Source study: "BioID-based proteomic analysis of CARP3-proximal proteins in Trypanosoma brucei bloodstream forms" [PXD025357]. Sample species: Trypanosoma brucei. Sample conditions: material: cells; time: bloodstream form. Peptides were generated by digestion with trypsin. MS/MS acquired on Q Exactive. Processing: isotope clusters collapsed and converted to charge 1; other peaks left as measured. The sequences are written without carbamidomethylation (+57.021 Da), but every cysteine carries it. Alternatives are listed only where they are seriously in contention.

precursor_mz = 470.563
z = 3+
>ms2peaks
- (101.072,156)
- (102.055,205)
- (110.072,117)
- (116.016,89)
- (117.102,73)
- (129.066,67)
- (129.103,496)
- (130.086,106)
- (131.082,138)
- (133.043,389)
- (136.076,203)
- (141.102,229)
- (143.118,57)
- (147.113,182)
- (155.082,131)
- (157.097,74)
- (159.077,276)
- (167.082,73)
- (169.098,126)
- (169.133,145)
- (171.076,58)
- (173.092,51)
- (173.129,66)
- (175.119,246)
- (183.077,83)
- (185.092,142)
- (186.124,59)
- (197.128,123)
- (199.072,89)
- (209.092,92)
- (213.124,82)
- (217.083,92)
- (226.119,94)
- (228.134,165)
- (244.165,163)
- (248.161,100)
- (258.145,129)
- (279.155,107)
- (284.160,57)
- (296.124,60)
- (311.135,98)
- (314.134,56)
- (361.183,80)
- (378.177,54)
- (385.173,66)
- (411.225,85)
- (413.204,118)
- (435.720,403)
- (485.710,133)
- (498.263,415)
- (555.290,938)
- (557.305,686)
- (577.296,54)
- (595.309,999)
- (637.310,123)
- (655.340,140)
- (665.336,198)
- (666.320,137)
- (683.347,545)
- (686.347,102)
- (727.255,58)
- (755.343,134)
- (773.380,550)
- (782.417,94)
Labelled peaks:
y1	147.113
y2	248.161
y3	411.225
y4	498.263
y5	595.309
y6	755.343
y6++	378.177
b6	655.340
y1-H2O	129.103
y1-NH3	130.086
y5-H2O	577.296
b2-NH3	226.119
PVS internal	284.160
PVSE internal	413.204
E immonium	102.055
C(cam) immonium	133.043
Y immonium	136.076
Likeliest peptide: NKPVSECPSYTK
Conf.: almost certain, 99%
Mods: only the fixed ones
Chemical formula: C60H96N16O21S
Cleavages seen: 6 of 11
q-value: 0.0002
Organism: Trypanosoma brucei
Neutral mass: 1408.667 Da
Order not shown by the fragments: N1-E6